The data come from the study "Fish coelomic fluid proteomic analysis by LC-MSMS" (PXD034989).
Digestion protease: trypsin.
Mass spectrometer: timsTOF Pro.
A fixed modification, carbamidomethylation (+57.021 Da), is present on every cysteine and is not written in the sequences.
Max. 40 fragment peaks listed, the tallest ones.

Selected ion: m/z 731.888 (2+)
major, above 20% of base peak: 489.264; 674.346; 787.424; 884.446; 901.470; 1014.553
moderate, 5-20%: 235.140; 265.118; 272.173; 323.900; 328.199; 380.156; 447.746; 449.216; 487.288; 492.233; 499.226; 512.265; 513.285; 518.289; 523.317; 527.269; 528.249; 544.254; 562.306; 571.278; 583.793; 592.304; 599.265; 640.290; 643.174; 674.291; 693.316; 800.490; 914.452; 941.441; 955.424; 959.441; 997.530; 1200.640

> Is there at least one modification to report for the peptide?
No modifications to list.

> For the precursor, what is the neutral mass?
1461.761 Da, obtained as 2 × (m/z − 1.00728).

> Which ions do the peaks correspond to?
235.140 -> a(2), 449.216 -> b(3), 489.264 -> y(4), 562.306 -> b(4), 592.304 -> y(10)-NH3^2, 674.346 -> y(6), 787.424 -> y(7), 884.446 -> y(8)-NH3, 901.470 -> y(8), 997.530 -> y(9)-NH3, 1014.553 -> y(9), 1200.640 -> y(10)

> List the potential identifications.
VYWINLNADNIK, 0.99

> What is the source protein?
Low-density lipoprotein receptor related-protein 13 (LOC109099838, A0A8C2DH72, Cyprinus carpio), residues 610 to 621; number of other genes with the same peptide: 4.

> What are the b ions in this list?
b3 and b4.

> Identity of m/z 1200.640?
Ion: y(10). m/z: 1200.640. Corresponds to the last 10 residues (WINLNADNIK), charge 1+.